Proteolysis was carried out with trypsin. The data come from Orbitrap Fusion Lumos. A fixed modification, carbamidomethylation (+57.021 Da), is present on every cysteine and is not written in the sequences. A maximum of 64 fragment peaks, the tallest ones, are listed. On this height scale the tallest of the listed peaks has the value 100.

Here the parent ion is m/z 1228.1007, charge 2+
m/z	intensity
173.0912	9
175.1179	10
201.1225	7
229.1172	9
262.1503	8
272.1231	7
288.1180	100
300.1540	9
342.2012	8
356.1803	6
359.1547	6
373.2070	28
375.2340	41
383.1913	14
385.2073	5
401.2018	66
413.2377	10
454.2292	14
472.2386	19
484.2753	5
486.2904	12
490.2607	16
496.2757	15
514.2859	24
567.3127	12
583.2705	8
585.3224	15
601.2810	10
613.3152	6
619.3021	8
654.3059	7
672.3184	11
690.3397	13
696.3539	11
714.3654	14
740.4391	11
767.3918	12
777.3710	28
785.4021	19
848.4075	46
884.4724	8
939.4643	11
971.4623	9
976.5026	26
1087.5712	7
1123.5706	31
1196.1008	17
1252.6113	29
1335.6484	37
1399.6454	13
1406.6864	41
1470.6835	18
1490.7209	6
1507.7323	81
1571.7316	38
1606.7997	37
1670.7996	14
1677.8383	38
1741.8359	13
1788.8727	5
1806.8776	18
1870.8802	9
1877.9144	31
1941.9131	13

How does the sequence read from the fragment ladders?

The precursor ion at m/z 1228.1007 carries charge 2+, so its neutral mass is 2454.187 Da.

y series (read from the C-terminus; start 19.018, water plus a proton):
y1 175.1179: +156.1001 = R
y2 262.1503: +87.0324 = S
y3 375.2340: +113.0837 = L/I
y4 490.2607: +115.0267 = D
y5 619.3021: +129.0414 = E
y6 690.3397: +71.0376 = A
y7 777.3710: +87.0313 = S
y8 848.4075: +71.0365 = A
y9 976.5026: +128.0951 = K
y10 1123.5706: +147.0680 = F
y11 1252.6113: +129.0407 = E
y12 1399.6454: +147.0341 = M(+15.99)
y13 1470.6835: +71.0381 = A
y14 1571.7316: +101.0481 = T
y15 1670.7996: +99.0680 = V
y16 1741.8359: +71.0363 = A
y17 1870.8802: +129.0443 = E
y18 1941.9131: +71.0329 = A
Final y -> MH+: 513.28 = a stretch of undetermined residues

With a proton (1.007) as the starting point, the b ladder from the N-terminus reads:
b2 173.0912: +172.0839 = a gap that may be A + T (this step gives no order)
b3 288.1180: +115.0268 = D
b4 401.2018: +113.0838 = L/I
b5 514.2859: +113.0841 = L/I
b6 585.3224: +71.0365 = A
b7 714.3654: +129.0430 = E
b8 785.4021: +71.0367 = A
b9 884.4724: +99.0703 = V

So far the sequence reads <172.0839>DLLAEAVTAM[Oxidation]EFKASAEDLSR, with masses in place of the unread parts. Each L may be isoleucine.

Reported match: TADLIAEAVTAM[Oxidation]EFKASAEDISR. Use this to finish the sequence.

172.0839 = TA (calculated 172.085)
Calculated mass 2454.195 Da; observed 2454.187 Da.

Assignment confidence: very high, 99%
Interpreted peaks: b2 173.0912, y1 175.1179, internal-VT 201.1225, internal-DL 229.1172, y2 262.1503, internal-AEA 272.1231, b3 288.1180, internal-ADL 300.1540, internal-DLI 342.2012, internal-ASAE 359.1547, a4 373.2070, y3 375.2340, b4-H2O 383.1913, internal-IAEA 385.2073, b4 401.2018, internal-ADLI 413.2377, a5 486.2904, y4 490.2607, b5-H2O 496.2757, b5 514.2859, b6-H2O 567.3127, b6 585.3224, y5 619.3021, y6 690.3397, b7-H2O 696.3539, b7 714.3654, b8-H2O 767.3918, y7 777.3710, b8 785.4021, y8 848.4075, b9 884.4724, y18-CH4SO++ 939.4643, y18++ 971.4623, y9 976.5026, y10 1123.5706, p-CH4SO++ 1196.1008, y11 1252.6113, y12-CH4SO 1335.6484, y12 1399.6454, y13-CH4SO 1406.6864, y13 1470.6835, y14-CH4SO 1507.7323, y14 1571.7316, y15-CH4SO 1606.7997, y15 1670.7996, y16-CH4SO 1677.8383, y16 1741.8359, y17-CH4SO 1806.8776, y17 1870.8802, y18-CH4SO 1877.9144, y18 1941.9131